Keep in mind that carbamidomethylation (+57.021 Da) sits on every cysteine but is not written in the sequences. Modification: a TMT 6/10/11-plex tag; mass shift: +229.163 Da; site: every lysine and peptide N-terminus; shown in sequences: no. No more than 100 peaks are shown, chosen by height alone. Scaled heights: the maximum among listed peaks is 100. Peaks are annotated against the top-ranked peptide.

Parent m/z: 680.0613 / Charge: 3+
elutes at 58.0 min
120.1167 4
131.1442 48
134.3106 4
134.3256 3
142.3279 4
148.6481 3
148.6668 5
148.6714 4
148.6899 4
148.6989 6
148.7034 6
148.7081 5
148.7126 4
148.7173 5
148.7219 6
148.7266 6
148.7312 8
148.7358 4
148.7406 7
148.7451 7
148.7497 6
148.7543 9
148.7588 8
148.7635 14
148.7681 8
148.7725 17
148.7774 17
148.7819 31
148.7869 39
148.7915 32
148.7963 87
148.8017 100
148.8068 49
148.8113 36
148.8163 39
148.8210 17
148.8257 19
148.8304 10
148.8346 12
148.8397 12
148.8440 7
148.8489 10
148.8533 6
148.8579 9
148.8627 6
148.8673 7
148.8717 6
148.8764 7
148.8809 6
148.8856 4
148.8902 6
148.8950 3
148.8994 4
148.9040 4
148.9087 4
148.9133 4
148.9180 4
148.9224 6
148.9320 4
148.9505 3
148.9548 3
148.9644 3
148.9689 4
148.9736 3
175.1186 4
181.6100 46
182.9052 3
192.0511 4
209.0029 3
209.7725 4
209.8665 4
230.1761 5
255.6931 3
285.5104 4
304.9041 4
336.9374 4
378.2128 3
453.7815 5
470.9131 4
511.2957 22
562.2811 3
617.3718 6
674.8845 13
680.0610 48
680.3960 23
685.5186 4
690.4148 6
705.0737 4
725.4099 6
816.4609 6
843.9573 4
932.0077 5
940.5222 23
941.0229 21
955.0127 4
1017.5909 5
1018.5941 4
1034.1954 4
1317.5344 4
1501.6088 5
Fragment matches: 175.1186 (y1), 690.4148 (y6), 1017.5909 (y9), 453.7815 (b4^2), 511.2957 (b5^2), 617.3718 (b7^2), 674.8845 (b8^2), 725.4099 (b9^2), 816.4609 (b11-H2O^2), 680.0610 (precursor^3), 131.1442 (reporter ion), 680.3960 (precursor^3 13C), 1018.5941 (y9 13C)
Best hit: FKGDDIVDTVTLTR 90%
Modified residues: only the fixed ones | Chemical formula: C85[13C]8H154N20[15N]2O28 | Matched intensity: 17% | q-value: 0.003 | Precursor neutral mass: 2037.162 Da | Residues whose order the peaks leave open: F1-D4, I6-V7, V10-T13

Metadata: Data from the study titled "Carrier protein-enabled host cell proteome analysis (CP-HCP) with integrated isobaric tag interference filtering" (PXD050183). Origin (species): Escherichia coli. Cleaved with trypsin. Spectra were acquired by HCD fragmentation; the instrument was Orbitrap Fusion.